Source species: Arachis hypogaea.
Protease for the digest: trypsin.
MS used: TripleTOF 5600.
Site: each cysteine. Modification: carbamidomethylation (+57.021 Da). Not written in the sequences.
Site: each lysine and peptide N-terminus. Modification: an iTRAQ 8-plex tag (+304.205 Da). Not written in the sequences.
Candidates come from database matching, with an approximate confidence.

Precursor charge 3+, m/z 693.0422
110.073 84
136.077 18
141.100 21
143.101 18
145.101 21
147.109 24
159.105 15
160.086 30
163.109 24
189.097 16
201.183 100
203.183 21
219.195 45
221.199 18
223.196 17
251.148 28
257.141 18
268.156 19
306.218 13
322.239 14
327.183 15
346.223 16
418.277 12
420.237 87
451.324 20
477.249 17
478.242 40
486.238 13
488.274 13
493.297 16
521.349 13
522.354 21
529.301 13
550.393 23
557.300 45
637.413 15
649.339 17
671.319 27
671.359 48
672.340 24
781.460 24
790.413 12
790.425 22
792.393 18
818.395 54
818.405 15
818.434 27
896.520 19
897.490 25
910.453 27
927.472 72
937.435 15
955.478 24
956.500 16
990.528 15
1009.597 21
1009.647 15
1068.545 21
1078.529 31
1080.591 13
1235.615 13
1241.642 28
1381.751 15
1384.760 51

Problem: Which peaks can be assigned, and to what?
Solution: b1+ at 420.237, imm(H) at 110.073, a5+ at 927.472, b2+ at 557.300, b5++ at 478.242, y5+ at 781.460, b5+ at 955.478, y2+ at 550.393, y7+ at 1009.597, b6+ at 1068.545, y1+ at 451.324, b4+ at 818.405, y3+ at 637.413, a2+ at 529.301, a4+ at 790.413

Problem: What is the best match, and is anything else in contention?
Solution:
#1 DHNFHLLDGSSVK, probability 0.99

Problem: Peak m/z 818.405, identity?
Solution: Identity of m/z 818.405: b4+ - the first 4 residues (DHNF), charge 1+.

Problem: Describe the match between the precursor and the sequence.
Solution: Theoretical m/z = 693.0477, thus error = -8.0 ppm.

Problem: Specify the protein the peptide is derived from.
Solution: Serpin domain-containing protein (Ahy_A08g037862, A0A445BS04), residues 188 to 200; the same sequence is also encoded elsewhere (other genes: 1).

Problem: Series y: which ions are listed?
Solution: y1, y2, y3, y5 and y7.